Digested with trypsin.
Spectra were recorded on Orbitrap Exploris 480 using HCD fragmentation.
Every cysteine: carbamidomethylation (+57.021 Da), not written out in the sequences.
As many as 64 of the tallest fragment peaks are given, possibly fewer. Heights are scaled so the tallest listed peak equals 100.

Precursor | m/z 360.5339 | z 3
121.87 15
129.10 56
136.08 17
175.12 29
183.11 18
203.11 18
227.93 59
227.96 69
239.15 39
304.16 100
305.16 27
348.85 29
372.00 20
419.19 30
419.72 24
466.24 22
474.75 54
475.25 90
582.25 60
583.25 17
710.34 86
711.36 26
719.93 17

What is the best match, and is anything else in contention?
IQKKYDER
Conf.: secure

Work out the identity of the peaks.
y1 175.12; y2 304.16; y3 419.19; y4 582.25; y5 710.34; y6 2+ 419.72; y7-H2O 2+ 474.75; y7-NH3 2+ 475.25; immonium Y 136.08